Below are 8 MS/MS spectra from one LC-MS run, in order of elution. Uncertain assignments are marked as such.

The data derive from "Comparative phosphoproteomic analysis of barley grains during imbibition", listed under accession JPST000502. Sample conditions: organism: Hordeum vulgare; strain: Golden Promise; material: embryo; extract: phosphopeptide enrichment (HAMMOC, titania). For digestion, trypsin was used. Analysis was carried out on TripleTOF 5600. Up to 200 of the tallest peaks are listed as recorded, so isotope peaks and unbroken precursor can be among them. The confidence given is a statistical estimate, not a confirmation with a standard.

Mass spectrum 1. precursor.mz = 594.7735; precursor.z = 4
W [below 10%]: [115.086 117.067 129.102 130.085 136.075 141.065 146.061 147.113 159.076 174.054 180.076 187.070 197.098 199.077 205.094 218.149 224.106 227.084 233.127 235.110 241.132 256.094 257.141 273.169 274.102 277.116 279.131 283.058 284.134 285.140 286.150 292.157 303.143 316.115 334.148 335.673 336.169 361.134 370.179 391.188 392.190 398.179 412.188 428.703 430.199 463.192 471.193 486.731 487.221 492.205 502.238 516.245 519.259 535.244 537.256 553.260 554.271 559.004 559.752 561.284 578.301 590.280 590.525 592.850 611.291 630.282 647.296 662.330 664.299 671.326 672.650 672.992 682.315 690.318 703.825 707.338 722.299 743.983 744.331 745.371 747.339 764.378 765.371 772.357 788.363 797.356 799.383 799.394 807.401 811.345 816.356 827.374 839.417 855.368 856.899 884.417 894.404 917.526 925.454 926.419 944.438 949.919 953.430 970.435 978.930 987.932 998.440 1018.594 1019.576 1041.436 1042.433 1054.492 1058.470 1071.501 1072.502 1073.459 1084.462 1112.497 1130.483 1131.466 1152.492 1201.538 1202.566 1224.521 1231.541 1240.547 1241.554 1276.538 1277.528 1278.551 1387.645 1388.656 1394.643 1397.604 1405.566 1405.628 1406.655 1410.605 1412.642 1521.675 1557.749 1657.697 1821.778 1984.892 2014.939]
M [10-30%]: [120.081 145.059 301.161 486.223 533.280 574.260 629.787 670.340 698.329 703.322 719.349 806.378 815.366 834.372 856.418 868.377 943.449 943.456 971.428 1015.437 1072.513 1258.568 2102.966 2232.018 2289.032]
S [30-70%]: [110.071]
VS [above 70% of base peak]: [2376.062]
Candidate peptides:
- SGESGRPYHFGEESYREW[+3.9949]AK - 0.80
Explained peaks:
m/z 147.11: y(1)
m/z 218.15: y(2)
m/z 537.26: y(4)
m/z 856.42: y(6)
m/z 286.15: y(6)+++
m/z 943.46: y(7)
m/z 1072.51: y(8)
m/z 1201.54: y(9)
m/z 1258.57: y(10)
m/z 629.79: y(10)++
m/z 1405.63: y(11)
m/z 703.32: y(11)++
m/z 672.65: y(16)+++
m/z 2102.97: y(17)
m/z 2232.02: y(18)
m/z 2289.03: y(19)
m/z 145.06: b(2)
m/z 274.10: b(3)
m/z 361.13: b(4)
m/z 574.26: b(6)
m/z 834.37: b(8)
m/z 971.43: b(9)
m/z 486.22: b(9)++
m/z 559.75: b(10)++
m/z 743.98: b(19)+++
m/z 129.10: y(1)-H2O
m/z 130.09: y(1)-NH3
m/z 519.26: y(4)-H2O
m/z 839.42: y(6)-NH3
m/z 925.45: y(7)-H2O
m/z 926.42: y(7)-NH3
m/z 1054.49: y(8)-H2O
m/z 1240.55: y(10)-H2O
m/z 1241.55: y(10)-NH3
m/z 1387.65: y(11)-H2O
m/z 256.09: b(3)-H2O
m/z 816.36: b(8)-H2O
m/z 953.43: b(9)-H2O
m/z 1821.78: b(16)-H2O
m/z 117.07: a(2)
m/z 806.38: a(8)
m/z 590.28: prec-H2O++++
m/z 590.53: prec-NH3++++
m/z 2376.06: prec
m/z 159.08: internal GE-CO
m/z 187.07: internal GE
m/z 301.16: internal SGR
m/z 316.12: internal GEE
m/z 398.18: internal PYH
m/z 110.07: immonium H
m/z 120.08: immonium F
m/z 136.08: immonium Y
m/z 703.83: y(11)++ isotope
m/z 1388.66: y(11)-H2O isotope

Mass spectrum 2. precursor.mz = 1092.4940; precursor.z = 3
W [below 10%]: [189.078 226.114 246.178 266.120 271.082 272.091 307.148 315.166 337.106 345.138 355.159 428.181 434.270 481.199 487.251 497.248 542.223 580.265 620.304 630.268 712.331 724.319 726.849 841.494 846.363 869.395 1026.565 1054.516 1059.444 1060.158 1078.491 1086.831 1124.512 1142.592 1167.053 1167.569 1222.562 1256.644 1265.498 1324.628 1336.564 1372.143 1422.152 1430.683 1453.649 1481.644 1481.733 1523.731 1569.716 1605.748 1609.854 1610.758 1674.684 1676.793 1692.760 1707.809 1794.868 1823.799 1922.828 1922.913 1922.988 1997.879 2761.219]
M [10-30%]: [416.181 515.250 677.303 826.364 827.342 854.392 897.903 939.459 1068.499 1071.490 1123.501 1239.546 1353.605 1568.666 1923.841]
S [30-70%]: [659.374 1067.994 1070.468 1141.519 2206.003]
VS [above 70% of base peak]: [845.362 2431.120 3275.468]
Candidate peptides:
- SDAAAVDSQPGAAPNESPSAVNN[+0.9840]GQLSPGAS[+79.9663]TVK - 0.90
Formula: C131H212N39O57P
Mass error: -0.8 ppm
Share of listed intensity explained: 76%
Stretches of unproven order: S1-A4, S8-Q9, P10-A12, P14-N15, N23-Q25, S27-T32, V33-K34
Explained peaks:
m/z 246.18: y(2)
m/z 826.36: y(8)
m/z 939.46: y(9)
m/z 1239.55: y(12)
m/z 1353.61: y(13)
m/z 677.30: y(13)++
m/z 726.85: y(14)++
m/z 1523.73: y(15)
m/z 1610.76: y(16)
m/z 1707.81: y(17)
m/z 854.39: y(17)++
m/z 897.90: y(18)++
m/z 1923.84: y(19)
m/z 1067.99: y(21)++
m/z 2206.00: y(22)
m/z 2431.12: y(25)
m/z 2761.22: y(28)
m/z 345.14: b(4)
m/z 416.18: b(5)
m/z 515.25: b(6)
m/z 630.27: b(7)
m/z 845.36: b(9)
m/z 1070.47: b(12)
m/z 1141.52: b(13)
m/z 1481.64: b(16)
m/z 1568.67: b(17)
m/z 1823.80: b(20)
m/z 841.49: y(9)-H3PO4
m/z 1026.57: y(11)-H3PO4
m/z 1336.56: y(13)-NH3
m/z 1054.52: y(22)-H3PO4++
m/z 1167.05: y(25)-H3PO4++
m/z 1422.15: y(29)-NH3++
m/z 827.34: b(9)-H2O
m/z 1123.50: b(13)-H2O
m/z 487.25: a(6)
m/z 1453.65: a(16)
m/z 1086.83: prec-NH3+++
m/z 3275.47: prec
m/z 846.36: b(9) isotope
m/z 1068.50: y(21)++ isotope
m/z 1124.51: b(13)-H2O isotope

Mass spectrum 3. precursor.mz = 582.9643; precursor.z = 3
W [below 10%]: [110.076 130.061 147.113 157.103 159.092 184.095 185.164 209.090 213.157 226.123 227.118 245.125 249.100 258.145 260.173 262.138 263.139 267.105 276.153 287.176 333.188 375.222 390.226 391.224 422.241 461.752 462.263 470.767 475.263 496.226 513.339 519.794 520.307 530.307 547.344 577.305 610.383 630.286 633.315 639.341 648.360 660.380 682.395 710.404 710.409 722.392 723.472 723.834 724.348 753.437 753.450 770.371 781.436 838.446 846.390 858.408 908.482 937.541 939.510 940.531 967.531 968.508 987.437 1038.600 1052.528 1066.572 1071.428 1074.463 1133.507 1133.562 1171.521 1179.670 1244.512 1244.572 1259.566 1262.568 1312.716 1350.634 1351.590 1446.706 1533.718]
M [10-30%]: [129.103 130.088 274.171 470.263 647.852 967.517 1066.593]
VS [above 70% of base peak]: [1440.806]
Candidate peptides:
- VLSPSESYIHELDEK picked at isotope +1 - 0.80
Explained peaks:
m/z 147.11: y(1)
m/z 276.15: y(2)
m/z 633.32: y(5)
m/z 770.37: y(6)
m/z 1133.56: y(9)
m/z 1262.57: y(10)
m/z 1446.71: y(12)
m/z 723.83: y(12)++
m/z 1533.72: y(13)
m/z 213.16: b(2)
m/z 129.10: y(1)-H2O
m/z 130.09: y(1)-NH3
m/z 258.15: y(2)-H2O
m/z 1244.57: y(10)-H2O
m/z 185.16: a(2)

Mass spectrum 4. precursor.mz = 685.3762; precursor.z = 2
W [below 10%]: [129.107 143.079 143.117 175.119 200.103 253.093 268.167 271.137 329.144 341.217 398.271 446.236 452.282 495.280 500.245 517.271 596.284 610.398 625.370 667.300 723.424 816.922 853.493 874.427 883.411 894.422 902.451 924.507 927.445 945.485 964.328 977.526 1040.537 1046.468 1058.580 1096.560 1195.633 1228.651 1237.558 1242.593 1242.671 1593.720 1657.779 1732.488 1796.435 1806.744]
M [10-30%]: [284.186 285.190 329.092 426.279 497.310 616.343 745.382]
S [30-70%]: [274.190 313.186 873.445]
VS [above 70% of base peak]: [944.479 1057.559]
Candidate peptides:
- AAGIIAQEVAGDVR - 0.99
Formula: C58H100N18O20
Mass error: +1.3 ppm
Share of listed intensity explained: 78%
Stretches of unproven order: G11-D12
Explained peaks:
m/z 175.12: y(1)
m/z 274.19: y(2)
m/z 446.24: y(4)
m/z 517.27: y(5)
m/z 616.34: y(6)
m/z 745.38: y(7)
m/z 873.45: y(8)
m/z 944.48: y(9)
m/z 1057.56: y(10)
m/z 143.08: b(2)
m/z 200.10: b(3)
m/z 313.19: b(4)
m/z 426.28: b(5)
m/z 497.31: b(6)
m/z 625.37: b(7)
m/z 853.49: b(9)
m/z 924.51: b(10)
m/z 1096.56: b(12)
m/z 1195.63: b(13)
m/z 500.25: y(5)-NH3
m/z 927.45: y(9)-NH3
m/z 1040.54: y(10)-NH3
m/z 285.19: a(4)
m/z 329.14: internal AQE
m/z 945.49: y(9) isotope

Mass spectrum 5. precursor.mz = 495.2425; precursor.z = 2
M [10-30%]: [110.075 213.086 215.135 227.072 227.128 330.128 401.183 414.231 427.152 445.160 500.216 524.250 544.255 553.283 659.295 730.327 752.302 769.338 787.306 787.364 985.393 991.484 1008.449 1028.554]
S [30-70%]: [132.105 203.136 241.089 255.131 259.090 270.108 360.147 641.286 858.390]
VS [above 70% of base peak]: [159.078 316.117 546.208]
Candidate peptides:
- DAEETLQAL - 0.99
Formula: C41H68N10O18
Mass error: -0.9 ppm
Share of listed intensity explained: 44%
Stretches of unproven order: D1-E3, Q7-A8
Explained peaks:
m/z 132.11: y(1)
m/z 316.12: b(3)
m/z 445.16: b(4)
m/z 546.21: b(5)
m/z 659.30: b(6)
m/z 858.39: b(8)
m/z 427.15: b(4)-H2O
m/z 641.29: b(6)-H2O
m/z 769.34: b(7)-H2O
m/z 159.08: a(2)

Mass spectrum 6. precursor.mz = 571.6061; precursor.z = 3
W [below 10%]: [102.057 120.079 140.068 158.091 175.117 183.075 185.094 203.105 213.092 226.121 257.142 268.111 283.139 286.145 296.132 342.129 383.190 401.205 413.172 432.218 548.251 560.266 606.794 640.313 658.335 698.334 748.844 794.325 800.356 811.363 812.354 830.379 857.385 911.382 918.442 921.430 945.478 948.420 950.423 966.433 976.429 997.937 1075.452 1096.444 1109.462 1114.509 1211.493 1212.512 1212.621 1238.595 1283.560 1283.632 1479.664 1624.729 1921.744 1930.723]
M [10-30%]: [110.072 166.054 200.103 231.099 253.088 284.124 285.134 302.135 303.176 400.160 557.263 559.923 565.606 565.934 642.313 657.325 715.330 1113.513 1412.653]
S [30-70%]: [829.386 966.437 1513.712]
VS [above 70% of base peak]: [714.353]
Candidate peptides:
- AQTEAVFHDGPQQ[+0.9840]QR - 0.95
Formula: C72H109N23O26
Mass error: +3.0 ppm
Share of listed intensity explained: 77%
Stretches of unproven order: A1-Q2, P11-Q12
Explained peaks:
m/z 175.12: y(1)
m/z 303.18: y(2)
m/z 432.22: y(3)
m/z 657.33: y(5)
m/z 714.35: y(6)
m/z 829.39: y(7)
m/z 966.44: y(8)
m/z 1113.51: y(9)
m/z 557.26: y(9)++
m/z 606.79: y(10)++
m/z 1283.63: y(11)
m/z 642.31: y(11)++
m/z 1412.65: y(12)
m/z 1513.71: y(13)
m/z 200.10: b(2)
m/z 158.09: y(1)-NH3
m/z 640.31: y(5)-NH3
m/z 811.36: y(7)-H2O
m/z 812.35: y(7)-NH3
m/z 948.42: y(8)-H2O
m/z 548.25: y(9)-H2O++
m/z 748.84: y(13)-NH3++
m/z 1624.73: y(14)-NH3
m/z 183.08: b(2)-NH3
m/z 283.14: b(3)-H2O
m/z 284.12: b(3)-NH3
m/z 413.17: b(4)-NH3
m/z 565.61: prec-H2O+++
m/z 203.11: internal TE-CO
m/z 226.12: internal PQ
m/z 231.10: internal TE
m/z 257.14: internal FH-CO
m/z 285.13: internal FH
m/z 302.14: internal TEA
m/z 400.16: internal FHD
m/z 401.21: internal TEAV
m/z 102.06: immonium E
m/z 110.07: immonium H
m/z 120.08: immonium F
m/z 1114.51: y(9) isotope

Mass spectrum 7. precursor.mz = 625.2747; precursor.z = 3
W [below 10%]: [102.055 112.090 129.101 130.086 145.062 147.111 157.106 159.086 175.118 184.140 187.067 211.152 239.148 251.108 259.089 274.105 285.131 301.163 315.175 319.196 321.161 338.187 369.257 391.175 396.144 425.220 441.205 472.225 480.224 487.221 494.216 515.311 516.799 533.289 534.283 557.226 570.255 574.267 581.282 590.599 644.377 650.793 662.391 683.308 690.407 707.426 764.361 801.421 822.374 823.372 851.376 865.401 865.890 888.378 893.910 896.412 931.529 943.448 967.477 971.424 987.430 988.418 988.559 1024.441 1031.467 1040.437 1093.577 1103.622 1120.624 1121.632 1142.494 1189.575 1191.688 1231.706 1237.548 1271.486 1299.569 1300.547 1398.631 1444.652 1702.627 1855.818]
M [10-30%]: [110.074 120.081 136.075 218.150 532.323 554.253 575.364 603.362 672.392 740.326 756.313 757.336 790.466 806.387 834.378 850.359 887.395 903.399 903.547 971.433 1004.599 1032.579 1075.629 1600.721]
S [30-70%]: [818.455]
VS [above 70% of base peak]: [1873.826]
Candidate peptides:
- SGESGRPYH[+15.9949]FGEESYR - 0.75
Explained peaks:
m/z 175.12: y(1)
m/z 338.19: y(2)
m/z 425.22: y(3)
m/z 554.25: y(4)
m/z 683.31: y(5)
m/z 740.33: y(6)
m/z 887.40: y(7)
m/z 1040.44: y(8)
m/z 1300.55: y(10)
m/z 650.79: y(10)++
m/z 757.34: y(12)++
m/z 1600.72: y(13)
m/z 865.40: y(14)++
m/z 893.91: y(15)++
m/z 145.06: b(2)
m/z 274.11: b(3)
m/z 574.27: b(6)
m/z 834.38: b(8)
m/z 987.43: b(9)
m/z 494.22: b(9)++
m/z 850.36: b(15)++
m/z 321.16: y(2)-NH3
m/z 557.23: b(6)-NH3
m/z 806.39: a(8)
m/z 1873.83: prec
m/z 301.16: internal SGR
m/z 102.06: immonium E
m/z 110.07: immonium H
m/z 120.08: immonium F
m/z 136.08: immonium Y

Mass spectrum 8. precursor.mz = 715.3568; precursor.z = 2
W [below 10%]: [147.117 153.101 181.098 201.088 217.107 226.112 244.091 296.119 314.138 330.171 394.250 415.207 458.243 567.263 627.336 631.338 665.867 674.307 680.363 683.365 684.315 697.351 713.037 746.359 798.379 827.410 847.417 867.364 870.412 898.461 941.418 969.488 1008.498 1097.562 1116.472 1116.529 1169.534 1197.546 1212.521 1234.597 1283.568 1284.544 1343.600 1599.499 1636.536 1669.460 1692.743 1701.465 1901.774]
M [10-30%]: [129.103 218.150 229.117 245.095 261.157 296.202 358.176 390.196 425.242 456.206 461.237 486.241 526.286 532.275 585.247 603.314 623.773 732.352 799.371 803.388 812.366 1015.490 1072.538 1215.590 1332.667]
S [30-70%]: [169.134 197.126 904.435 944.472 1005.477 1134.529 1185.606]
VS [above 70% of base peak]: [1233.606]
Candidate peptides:
- PM[+15.9949]LGAPTDAAEVNK - 0.95
Formula: C60H100N16O22S
Mass error: +5.0 ppm
Share of listed intensity explained: 26%
Stretches of unproven order: A10-V12, N13-K14
Explained peaks:
m/z 261.16: y(2)
m/z 631.34: y(6)
m/z 746.36: y(7)
m/z 847.42: y(8)
m/z 944.47: y(9)
m/z 1015.49: y(10)
m/z 1072.54: y(11)
m/z 1185.61: y(12)
m/z 1332.67: y(13)
m/z 245.10: b(2)
m/z 358.18: b(3)
m/z 415.21: b(4)
m/z 486.24: b(5)
m/z 799.37: b(8)
m/z 870.41: b(9)
m/z 1169.53: b(12)
m/z 129.10: y(1)-H2O
m/z 181.10: b(2)-CH4SO
m/z 458.24: a(5)
m/z 314.14: internal PTD